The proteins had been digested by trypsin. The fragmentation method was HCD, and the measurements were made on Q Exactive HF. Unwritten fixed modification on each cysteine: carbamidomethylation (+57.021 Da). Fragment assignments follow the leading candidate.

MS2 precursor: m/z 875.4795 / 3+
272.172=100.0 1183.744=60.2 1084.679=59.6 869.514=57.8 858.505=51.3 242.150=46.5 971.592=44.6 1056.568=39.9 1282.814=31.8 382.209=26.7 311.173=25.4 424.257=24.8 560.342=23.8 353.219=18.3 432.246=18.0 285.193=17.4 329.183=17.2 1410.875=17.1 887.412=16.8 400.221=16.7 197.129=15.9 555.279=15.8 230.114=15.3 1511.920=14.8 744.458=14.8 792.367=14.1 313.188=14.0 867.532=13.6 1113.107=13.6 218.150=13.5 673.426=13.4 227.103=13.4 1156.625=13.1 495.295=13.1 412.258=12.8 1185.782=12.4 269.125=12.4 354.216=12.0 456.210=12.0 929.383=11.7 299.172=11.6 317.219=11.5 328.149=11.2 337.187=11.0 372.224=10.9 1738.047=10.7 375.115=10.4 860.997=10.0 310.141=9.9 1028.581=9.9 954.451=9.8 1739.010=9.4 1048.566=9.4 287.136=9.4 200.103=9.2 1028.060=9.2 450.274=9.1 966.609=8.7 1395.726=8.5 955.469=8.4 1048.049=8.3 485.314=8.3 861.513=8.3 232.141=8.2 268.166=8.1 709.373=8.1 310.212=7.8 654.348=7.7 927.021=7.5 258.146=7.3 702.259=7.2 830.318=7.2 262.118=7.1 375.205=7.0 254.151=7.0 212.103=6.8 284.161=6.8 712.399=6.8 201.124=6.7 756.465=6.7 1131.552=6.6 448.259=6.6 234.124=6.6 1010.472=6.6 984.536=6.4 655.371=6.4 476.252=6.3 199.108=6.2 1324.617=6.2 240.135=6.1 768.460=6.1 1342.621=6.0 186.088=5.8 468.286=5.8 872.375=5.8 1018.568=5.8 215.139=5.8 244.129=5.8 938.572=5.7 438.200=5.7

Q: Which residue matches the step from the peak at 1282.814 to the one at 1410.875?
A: The separation is 128.061, consistent with glutamine (Q) at residue mass 128.059.

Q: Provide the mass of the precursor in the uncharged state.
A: The calculation (m/z − 1.00728) × 3 returns 2623.417 Da.

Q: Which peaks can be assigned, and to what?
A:
m/z 218.150: y2
m/z 317.219: y3
m/z 432.246: y4
m/z 560.342: y5
m/z 673.426: y6
m/z 744.458: y7
m/z 858.505: y8
m/z 971.592: y9
m/z 1084.679: y10
m/z 1183.744: y11
m/z 1282.814: y12
m/z 1410.875: y13
m/z 1511.920: y14
m/z 756.465: y14 2+
m/z 869.514: y16 2+
m/z 927.021: y17 2+
m/z 984.536: y18 2+
m/z 1028.060: y19 2+
m/z 1056.568: y20 2+
m/z 1113.107: y21 2+
m/z 1156.625: y22 2+
m/z 242.150: b3
m/z 313.188: b4
m/z 400.221: b5
m/z 887.412: b10
m/z 1342.621: b14
m/z 201.124: y2-NH3
m/z 860.997: y16-NH3 2+
m/z 1048.049: y20-NH3 2+
m/z 382.209: b5-H2O
m/z 495.295: b6-H2O
m/z 1324.617: b14-H2O
m/z 285.193: a4
m/z 372.224: a5
m/z 186.088: int. NA
m/z 199.108: int. PE-CO
m/z 200.103: int. GAA
m/z 212.103: int. TQ-H2O
m/z 227.103: int. PE
m/z 230.114: int. TQ
m/z 240.135: int. SLG-H2O
m/z 244.129: int. KD
m/z 258.146: int. SLG
m/z 287.136: int. GAAS
m/z 299.172: int. INA
m/z 310.141: int. PET-H2O
m/z 311.173: int. TQV-H2O
m/z 328.149: int. PET
m/z 329.183: int. TQV
m/z 375.115: int. GSDD
m/z 412.258: int. LINA
m/z 456.210: int. PETQ
m/z 555.279: int. PETQV
m/z 654.348: int. PETQVV

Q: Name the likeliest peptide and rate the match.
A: LGAASLGSDDPETQVVLINAIKDVAK
Conf.: 99%